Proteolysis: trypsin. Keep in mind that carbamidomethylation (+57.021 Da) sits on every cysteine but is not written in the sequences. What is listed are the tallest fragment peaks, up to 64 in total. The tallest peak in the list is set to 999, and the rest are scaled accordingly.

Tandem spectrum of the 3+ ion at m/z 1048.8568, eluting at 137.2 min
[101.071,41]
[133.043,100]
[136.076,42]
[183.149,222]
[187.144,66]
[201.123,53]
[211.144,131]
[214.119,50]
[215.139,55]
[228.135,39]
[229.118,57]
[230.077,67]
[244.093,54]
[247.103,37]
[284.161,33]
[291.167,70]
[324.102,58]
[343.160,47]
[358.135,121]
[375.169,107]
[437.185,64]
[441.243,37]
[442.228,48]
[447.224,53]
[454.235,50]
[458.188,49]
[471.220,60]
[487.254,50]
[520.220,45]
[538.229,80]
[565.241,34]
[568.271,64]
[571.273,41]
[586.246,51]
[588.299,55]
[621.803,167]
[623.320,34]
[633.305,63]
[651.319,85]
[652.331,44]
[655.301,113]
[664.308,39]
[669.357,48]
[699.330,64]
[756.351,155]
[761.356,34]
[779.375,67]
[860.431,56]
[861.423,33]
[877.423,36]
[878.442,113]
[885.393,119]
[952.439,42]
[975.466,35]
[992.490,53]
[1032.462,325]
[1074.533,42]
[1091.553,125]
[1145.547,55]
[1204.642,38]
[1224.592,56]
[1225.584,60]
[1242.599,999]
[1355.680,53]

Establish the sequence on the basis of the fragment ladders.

The precursor at m/z 1048.8568 with charge 3+ has a neutral mass of 3143.549 Da.

From a start of water plus a proton (19.018), the y ions read from the C-terminal end:
y(n) 291.167: +272.149 = a gap, not read here
y(n) 454.235: +163.068 = Y
y(n) 568.271: +114.036 = N
y(n) 655.301: +87.030 = S
y(n) 756.351: +101.050 = T
y(n) 885.393: +129.042 = E
y(n) 1032.462: +147.069 = F
y(n) 1145.547: +113.085 = L/I
y(n) 1242.599: +97.052 = P
y(n) 1355.680: +113.081 = L/I
Between the last y ion and the whole peptide (MH+): 1788.88 = a gap, not read here

We read the b series from the N-terminus, starting from a proton (1.007):
b2 215.139: +214.132 = maybe L/I + T; order not shown
b3 375.169: +160.030 = C(+57.02)
b4 538.229: +163.060 = Y
b5 651.319: +113.090 = L/I
b6 779.375: +128.056 = Q
b7 878.442: +99.067 = V
b8 992.490: +114.048 = N
b9 1091.553: +99.063 = V
b10 1204.642: +113.089 = L/I

b 1204.642 plus y 1355.680 differs from the neutral mass plus two protons by 585.24 = a gap, not read here

Putting the steps together: <214.132>CYLQVNVL<585.24>LPLFETSNY<272.149>. This is not a full sequence. Mass does not tell L from I, so L stands for either.

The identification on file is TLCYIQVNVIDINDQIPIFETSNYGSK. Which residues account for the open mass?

214.132 Da is TL, whose residues add up to 214.132.
585.24 Da is DINDQ, whose residues add up to 585.239.
272.149 Da is GSK, whose residues add up to 272.148.
Whole peptide: calculated 3143.549 Da, measured 3143.549.

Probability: 0.99
Peak identities: 101.071 Imm-Q; 133.043 Imm-C(cam); 136.076 Imm-Y; 183.149 internal IP-CO; 187.144 a2; 201.123 internal ID-CO; 211.144 internal IP; 214.119 internal VN; 215.139 b2; 228.135 internal QV; 229.118 internal ID; 230.077 internal ND; 244.093 internal DQ; 291.167 y3; 324.102 internal CY; 343.160 internal DIN; 358.135 internal NDQ; 375.169 b3; 437.185 internal LCY; 441.243 internal QVNV; 442.228 internal NVID; 454.235 y4; 458.188 internal DIND; 471.220 internal INDQ; 487.254 internal PIFE; 520.220 b4-H2O; 538.229 b4; 565.241 internal CYIQ; 568.271 y5; 588.299 internal PIFET; 621.803 y11^2; 623.320 a5; 633.305 b5-H2O; 651.319 b5; 655.301 y6; 756.351 y7; 761.356 b6-H2O; 779.375 b6; 860.431 b7-H2O; 861.423 b7-NH3; 878.442 b7; 885.393 y8; 975.466 b8-NH3; 992.490 b8; 1032.462 y9; 1074.533 b9-NH3; 1091.553 b9; 1145.547 y10; 1204.642 b10; 1224.592 y11-H2O; 1225.584 y11-NH3; 1242.599 y11; 1355.680 y12